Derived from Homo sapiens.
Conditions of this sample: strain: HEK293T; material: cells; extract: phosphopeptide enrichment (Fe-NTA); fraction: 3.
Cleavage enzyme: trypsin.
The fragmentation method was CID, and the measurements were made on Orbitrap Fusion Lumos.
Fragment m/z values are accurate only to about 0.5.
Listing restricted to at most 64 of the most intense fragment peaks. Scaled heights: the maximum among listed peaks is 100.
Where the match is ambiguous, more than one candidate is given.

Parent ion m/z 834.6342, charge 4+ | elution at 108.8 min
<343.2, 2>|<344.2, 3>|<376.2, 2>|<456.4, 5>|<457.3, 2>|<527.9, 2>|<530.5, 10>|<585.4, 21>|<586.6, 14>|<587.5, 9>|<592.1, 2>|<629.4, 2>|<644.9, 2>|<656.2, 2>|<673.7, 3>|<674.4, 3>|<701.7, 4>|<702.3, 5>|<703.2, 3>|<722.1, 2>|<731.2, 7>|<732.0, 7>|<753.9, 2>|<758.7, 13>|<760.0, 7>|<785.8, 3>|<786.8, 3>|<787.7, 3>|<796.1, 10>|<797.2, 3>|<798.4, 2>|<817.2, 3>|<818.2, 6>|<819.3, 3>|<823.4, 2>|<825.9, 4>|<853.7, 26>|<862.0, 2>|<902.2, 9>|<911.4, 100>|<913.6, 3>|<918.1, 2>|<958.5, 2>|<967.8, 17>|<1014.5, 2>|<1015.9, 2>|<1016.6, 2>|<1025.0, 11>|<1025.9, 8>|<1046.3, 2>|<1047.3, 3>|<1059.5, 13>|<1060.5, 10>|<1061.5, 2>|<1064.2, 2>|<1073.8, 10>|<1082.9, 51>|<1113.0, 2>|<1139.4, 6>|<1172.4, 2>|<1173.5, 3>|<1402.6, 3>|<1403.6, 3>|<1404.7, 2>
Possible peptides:
1. [TMT6plex]-ILEPDDFLDDLDDEDYEEDT[Phospho]PK[TMT6plex]R (fairly high, 90%)
2. [TMT6plex]-ILEPDDFLDDLDDEDY[Phospho]EEDTPK[TMT6plex]R (very low, 10%)
Chemical formula: C136[13C]8H218N29[15N]2O57P; Theoretical neutral mass: 3334.5060 Da; Backbone bonds with an ion: 10 of 22; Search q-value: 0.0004; Organism: Homo sapiens; Neutral mass: 3334.508 Da; Order not shown by the fragments: I1-L2, P4-F7, E14-D15, Y16-R23
Fragment annotation for the first candidate:
<343.2, 2> unknown|<344.2, 3> unknown|<376.2, 2> unknown|<456.4, 5> b2|<457.3, 2> b2 M+1|<527.9, 2> unknown|<530.5, 10> b7^2|<585.4, 21> b3|<586.6, 14> unknown|<587.5, 9> unknown|<592.1, 2> unknown|<629.4, 2> unknown|<644.9, 2> unknown|<656.2, 2> unknown|<673.7, 3> y8^2|<674.4, 3> unknown|<701.7, 4> unknown|<702.3, 5> unknown|<703.2, 3> unknown|<722.1, 2> unknown|<731.2, 7> unknown|<732.0, 7> unknown|<753.9, 2> unknown|<758.7, 13> b11^2|<760.0, 7> unknown|<785.8, 3> unknown|<786.8, 3> unknown|<787.7, 3> unknown|<796.1, 10> y10^2|<797.2, 3> unknown|<798.4, 2> unknown|<817.2, 3> unknown|<818.2, 6> unknown|<819.3, 3> unknown|<823.4, 2> unknown|<825.9, 4> unknown|<853.7, 26> y11^2|<862.0, 2> unknown|<902.2, 9> y12-H2O^2 or y12-NH3^2|<911.4, 100> unknown|<913.6, 3> unknown|<918.1, 2> unknown|<958.5, 2> unknown|<967.8, 17> y13^2|<1014.5, 2> unknown|<1015.9, 2> unknown|<1016.6, 2> unknown|<1025.0, 11> y14^2|<1025.9, 8> unknown|<1046.3, 2> unknown|<1047.3, 3> unknown|<1059.5, 13> b7|<1060.5, 10> b7 M+1|<1061.5, 2> unknown|<1064.2, 2> unknown|<1073.8, 10> y15-H2O^2 or y15-NH3^2|<1082.9, 51> y15^2|<1113.0, 2> unknown|<1139.4, 6> unknown|<1172.4, 2> unknown|<1173.5, 3> unknown|<1402.6, 3> unknown|<1403.6, 3> unknown|<1404.7, 2> unknown